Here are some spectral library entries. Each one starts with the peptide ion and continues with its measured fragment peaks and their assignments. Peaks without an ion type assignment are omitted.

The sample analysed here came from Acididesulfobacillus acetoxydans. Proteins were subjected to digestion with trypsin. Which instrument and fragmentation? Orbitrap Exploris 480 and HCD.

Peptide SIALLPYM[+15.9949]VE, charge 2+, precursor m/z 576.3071
102.0552 10 imm E
136.0767 18 imm Y
148.0616 27 y_1
157.1355 10 IA-CO internal
173.1296 100 a_2
185.1298 7 IA internal
201.1246 56 b_2
233.1311 11 PY-CO internal
247.1321 19 y_2
261.1267 11 PY internal
272.1617 57 b_3
357.2531 13 a_4
367.2353 11 b_4-H2O
385.2491 25 b_4
394.1680 23 y_3
408.1597 69 PYM[+15.9949] internal
480.3228 8 b_5-H2O
498.3301 9 b_5
507.2307 23 PYM[+15.9949]V internal
557.2219 8 y_4
567.3096 14 parent-H2O(2+)
590.2867 20 y_5-CH4SO
654.2839 46 y_5
767.3731 11 y_6
Estimated confidence: 99%

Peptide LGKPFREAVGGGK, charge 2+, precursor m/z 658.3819
102.0557 12 imm E
129.1030 100 y_1-H2O
147.1145 24 y_1
186.1261 35 y_2-H2O
318.1812 20 y_4
573.3342 15 y_11(2+)
601.8460 25 y_12(2+)
649.3864 14 parent-H2O(2+)
649.8669 26 parent-NH3(2+)
899.5183 11 b_8
998.5977 25 b_9
999.5566 10 y_10-H2O
1017.5529 79 y_10
1055.6191 13 b_10
1169.6566 14 b_12
Estimated confidence: 99%

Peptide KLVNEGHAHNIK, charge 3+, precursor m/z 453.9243
101.1085 6 a_1
102.0559 4 imm E
110.0720 26 imm H
129.1029 100 y_1-H2O
130.0871 24 y_1-NH3
147.1136 36 y_1
225.1617 5 b_2-NH3
242.1874 4 b_2
260.1982 4 y_2
360.2011 11 y_6(2+)
374.2428 6 y_3
388.7114 9 y_7(2+)
436.2332 4 AHNI internal
444.2296 6 y_8-H2O(2+)
444.7278 6 y_8-NH3(2+)
447.9155 6 parent-H2O(3+)
448.2476 28 parent-NH3(3+)
456.2494 7 LVNE internal
485.2524 4 b_9-NH3(2+)
493.7614 8 b_9(2+)
501.7456 7 y_9-NH3(2+)
510.2580 26 y_9(2+)
511.3038 12 y_4
542.2734 11 b_10-NH3(2+)
550.7843 23 b_10(2+)
559.7913 49 y_10(2+)
582.3377 24 y_5
584.3393 4 b_5
607.3277 11 b_11(2+)
616.3351 33 y_11(2+)
641.3643 4 b_6
719.4006 7 y_6
776.4218 13 y_7
849.4662 4 b_8
905.4658 7 y_8
1019.5035 16 y_9
Estimated confidence: 99%

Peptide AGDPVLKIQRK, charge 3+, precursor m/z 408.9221
101.0715 18 a_2
112.0874 4 imm R-NH3
129.0666 31 b_2
129.1031 97 y_1-H2O
130.0861 8 y_1-NH3
147.1139 12 y_1
244.0944 29 b_3
270.1088 6 GDP internal
310.2163 7 PVL internal
312.1590 5 DPV internal
327.8923 14 y_8(3+)
366.2339 5 y_9(3+)
393.2740 17 y_6(2+)
431.2738 7 y_3
442.8080 17 y_7(2+)
491.3348 100 y_8(2+)
531.3171 10 b_10-NH3(2+)
544.3595 21 y_4
548.8471 12 y_9(2+)
577.3599 33 y_10(2+)
672.4567 30 y_5
785.5375 40 y_6
884.6080 9 y_7
Estimated confidence: 99%

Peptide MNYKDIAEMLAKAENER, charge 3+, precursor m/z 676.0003
104.0535 87 imm M
136.0768 30 imm Y
175.1207 24 y_1
229.0659 13 b_2-NH3
246.0915 57 b_2
373.6963 22 y_6(2+)
409.2152 12 y_7(2+)
418.2057 12 y_3
465.7591 14 y_8(2+)
483.2246 11 b_8(2+)
531.2795 21 y_9(2+)
547.2501 21 y_4
594.3058 20 y_15(3+)
595.7911 10 y_10(2+)
618.2887 100 y_5
631.3143 14 y_11(2+)
632.3203 31 y_16(3+)
670.3201 16 parent-NH3(3+)
687.8575 17 y_12(2+)
745.3727 83 y_13(2+)
746.3827 89 y_6
809.4221 75 y_14(2+)
817.4222 86 y_7
890.9504 52 y_15(2+)
930.5042 36 y_8
947.9847 19 y_16(2+)
965.4434 45 b_8
1061.5360 16 y_9
1096.4861 19 b_9
1261.6239 12 y_11
Estimated confidence: 99%